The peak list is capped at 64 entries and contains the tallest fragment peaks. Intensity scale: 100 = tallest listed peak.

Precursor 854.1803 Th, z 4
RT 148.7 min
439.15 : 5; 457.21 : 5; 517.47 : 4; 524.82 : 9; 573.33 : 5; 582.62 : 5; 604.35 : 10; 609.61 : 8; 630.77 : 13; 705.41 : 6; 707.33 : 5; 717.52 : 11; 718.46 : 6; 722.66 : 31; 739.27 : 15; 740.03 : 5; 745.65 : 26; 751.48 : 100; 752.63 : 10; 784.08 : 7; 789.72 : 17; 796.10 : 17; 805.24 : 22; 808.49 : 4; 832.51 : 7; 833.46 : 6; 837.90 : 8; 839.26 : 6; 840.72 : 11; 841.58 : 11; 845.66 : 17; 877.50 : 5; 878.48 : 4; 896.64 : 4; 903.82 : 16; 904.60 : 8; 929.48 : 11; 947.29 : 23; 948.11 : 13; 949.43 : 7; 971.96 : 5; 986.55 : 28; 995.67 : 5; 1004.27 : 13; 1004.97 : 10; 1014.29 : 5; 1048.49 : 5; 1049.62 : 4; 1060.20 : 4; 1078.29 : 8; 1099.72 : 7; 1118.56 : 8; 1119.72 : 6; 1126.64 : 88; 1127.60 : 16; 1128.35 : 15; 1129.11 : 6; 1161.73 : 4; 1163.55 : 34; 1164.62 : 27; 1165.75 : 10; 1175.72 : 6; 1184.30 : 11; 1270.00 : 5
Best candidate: [TMT6plex]-VQFLDDTDPFNSTNFPEPSRPPLFTFR, probability 99%
PTMs: a TMT 6/10/11-plex tag on the N-terminus
Calculated monoisotopic mass: 3412.6931 Da
Precursor error: -0.3 ppm
Stretches of unproven order: V1-Q2, D6-T7, P9-F10, N11-N14, P16-S19, P21-R27
Ion assignments:
751.48,y19(3+)
1163.55,b8
722.66,y12(2+)
1164.62,b8 iso1
947.29,y16(2+) or b6
789.72,y20(3+)
796.10,y13(2+)
903.82,y15(2+) or b14-H2O(2+)
1004.27,y17(2+)
929.48,b6-H2O
717.52,b4
604.35,b3
832.51,b5
718.46,b4 iso1
1048.49,b7
457.21,b2
877.50,y7
1049.62,b7 iso1
517.47,y8(2+)

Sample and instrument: Species of origin: Homo sapiens. The sample: fraction: 18. The digestion used trypsin. The spectra come from Orbitrap Fusion Lumos, and fragmentation was by CID. Fragments were measured at unit resolution, so match them within 0.5 m/z.